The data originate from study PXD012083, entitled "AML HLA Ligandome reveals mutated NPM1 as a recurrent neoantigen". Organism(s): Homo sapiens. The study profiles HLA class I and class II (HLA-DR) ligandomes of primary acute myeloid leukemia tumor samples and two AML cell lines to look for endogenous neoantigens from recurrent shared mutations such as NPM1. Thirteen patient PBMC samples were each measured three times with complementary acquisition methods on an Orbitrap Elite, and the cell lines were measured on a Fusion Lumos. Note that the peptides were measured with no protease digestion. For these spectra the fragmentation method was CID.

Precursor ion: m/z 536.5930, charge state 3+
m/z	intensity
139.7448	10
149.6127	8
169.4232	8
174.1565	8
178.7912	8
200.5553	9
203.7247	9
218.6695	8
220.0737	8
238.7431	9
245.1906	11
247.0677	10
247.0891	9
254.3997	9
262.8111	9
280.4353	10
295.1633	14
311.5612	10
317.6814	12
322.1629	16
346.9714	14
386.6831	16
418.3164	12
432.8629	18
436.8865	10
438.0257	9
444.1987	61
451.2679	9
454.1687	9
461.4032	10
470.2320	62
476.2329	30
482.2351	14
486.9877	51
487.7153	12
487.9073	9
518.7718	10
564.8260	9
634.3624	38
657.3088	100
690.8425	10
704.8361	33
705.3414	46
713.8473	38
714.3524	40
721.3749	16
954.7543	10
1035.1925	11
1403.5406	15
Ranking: {"KRNEDEDSPNKLY": "very strong, 99%"}
Monoisotopic mass: 1606.7587 Da
Bond coverage: 6 of 12
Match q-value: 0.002
Neutral mass: 1606.757 Da
Order not shown by the fragments: K1-D5, P9-K11
Matched peaks: b11^2+ = 657.3088, b7^2+ = 444.1987, b12-NH3^2+ = 705.3414, b12^2+ iso1 = 714.3524, y5 = 634.3624, b12^2+ = 713.8473, b12-H2O^2+ = 704.8361, b6^2+ = 386.6831, y6 = 721.3749, b5^2+ = 322.1629, y2 = 295.1633, b8^2+ = 487.7153, y5^2+ = 317.6814